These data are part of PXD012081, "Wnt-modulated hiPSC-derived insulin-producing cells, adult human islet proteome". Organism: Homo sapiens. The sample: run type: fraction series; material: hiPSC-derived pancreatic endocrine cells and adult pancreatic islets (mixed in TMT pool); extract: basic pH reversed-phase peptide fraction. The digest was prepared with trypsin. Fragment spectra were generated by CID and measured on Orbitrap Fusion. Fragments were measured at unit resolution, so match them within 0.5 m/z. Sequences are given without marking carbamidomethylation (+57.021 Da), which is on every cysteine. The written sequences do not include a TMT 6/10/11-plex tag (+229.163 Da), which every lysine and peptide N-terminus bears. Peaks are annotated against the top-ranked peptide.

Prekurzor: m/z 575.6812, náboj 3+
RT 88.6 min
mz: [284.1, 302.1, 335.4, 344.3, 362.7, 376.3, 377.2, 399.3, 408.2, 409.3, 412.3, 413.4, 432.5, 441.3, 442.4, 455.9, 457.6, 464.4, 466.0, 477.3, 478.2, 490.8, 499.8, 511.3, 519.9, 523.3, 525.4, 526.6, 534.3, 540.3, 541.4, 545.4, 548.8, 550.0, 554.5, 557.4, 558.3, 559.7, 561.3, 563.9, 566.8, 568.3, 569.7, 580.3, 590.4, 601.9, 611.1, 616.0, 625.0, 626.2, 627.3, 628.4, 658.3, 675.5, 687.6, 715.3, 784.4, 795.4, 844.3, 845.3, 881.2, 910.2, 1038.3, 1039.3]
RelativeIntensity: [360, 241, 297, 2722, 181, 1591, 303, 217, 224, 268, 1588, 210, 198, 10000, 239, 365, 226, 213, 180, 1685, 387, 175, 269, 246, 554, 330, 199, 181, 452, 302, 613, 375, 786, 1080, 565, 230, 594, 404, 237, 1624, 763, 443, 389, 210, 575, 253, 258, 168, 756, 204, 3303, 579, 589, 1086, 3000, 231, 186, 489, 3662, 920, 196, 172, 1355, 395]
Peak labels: 376.3 (y1 +K); 477.3 (y2 +T); 590.4 (y3 +I); 687.6 (y4 +P); 344.3 (y4(2+)); 550.0 (y8(2+)); 627.3 (b4); 795.4 (b6 +PA); 1038.3 (b8 +DQ); 675.5 (b11(2+) +PIT); 377.2 (y1 iso1); 478.2 (y2 iso1); 628.4 (b4 iso1); 1039.3 (b8 iso1)
Match: GINIPADQPITK (very high, 99%)
Modifications: only the fixed ones
Elemental formula: C72[13C]8H135N17[15N]2O22
Theoretical neutral mass: 1724.0238 Da
Matched intensity: 36%
Bonds covered: 6 of 11
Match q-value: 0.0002
Source protein: Serine-protein kinase ATM (ATM, Q13315)
Protein positions: 2644-2655
Observed mass: 1724.022 Da
Order not fixed by the main ion series: G1-I4, P5-A6, D7-Q8